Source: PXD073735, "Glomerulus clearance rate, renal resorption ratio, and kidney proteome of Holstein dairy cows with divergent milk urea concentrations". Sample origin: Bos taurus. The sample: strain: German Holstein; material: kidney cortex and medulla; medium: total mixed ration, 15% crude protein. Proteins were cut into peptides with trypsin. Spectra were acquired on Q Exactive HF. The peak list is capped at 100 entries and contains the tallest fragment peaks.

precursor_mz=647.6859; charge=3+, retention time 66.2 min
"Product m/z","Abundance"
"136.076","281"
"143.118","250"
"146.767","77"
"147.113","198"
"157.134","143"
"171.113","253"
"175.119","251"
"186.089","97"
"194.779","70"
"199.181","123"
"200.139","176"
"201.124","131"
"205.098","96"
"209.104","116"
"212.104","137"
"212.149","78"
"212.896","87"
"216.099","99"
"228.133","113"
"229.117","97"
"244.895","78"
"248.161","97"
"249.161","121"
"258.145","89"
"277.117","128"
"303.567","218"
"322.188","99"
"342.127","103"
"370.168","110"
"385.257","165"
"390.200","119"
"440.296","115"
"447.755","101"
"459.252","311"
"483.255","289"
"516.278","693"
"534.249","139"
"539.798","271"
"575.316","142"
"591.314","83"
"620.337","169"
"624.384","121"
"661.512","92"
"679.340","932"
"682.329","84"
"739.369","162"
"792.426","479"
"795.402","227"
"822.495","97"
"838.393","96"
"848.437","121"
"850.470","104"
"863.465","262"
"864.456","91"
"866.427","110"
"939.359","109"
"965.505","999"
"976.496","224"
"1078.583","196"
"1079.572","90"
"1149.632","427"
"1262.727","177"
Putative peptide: AVLRPSPEDLAIYGPNTK, 0.99
Calculated mass: 1940.0367 Da; Precursor error: -0.4 ppm; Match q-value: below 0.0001; Order not fixed by the main ion series: A1-V2, L3-R4, P5-S6, P7-E8, P15-N16
Interpreted peaks: 965.505 -> b_9, 679.340 -> y_6, 516.278 -> y_5, 792.426 -> y_7, 1149.632 -> b_11, 459.252 -> y_4, 483.255 -> b_9^2, 136.076 -> Imm-Y, 539.798 -> b_10^2, 863.465 -> y_8, 171.113 -> b_2, 143.118 -> a_2, 147.113 -> y_1, 1078.583 -> b_10, 575.316 -> b_11^2, 212.104 -> int(PN), 201.124 -> int(DL-CO), 624.384 -> b_6, 440.296 -> b_4, 850.470 -> b_8, 342.127 -> int(PED), 216.099 -> int(NT), 229.117 -> int(DL), 248.161 -> y_2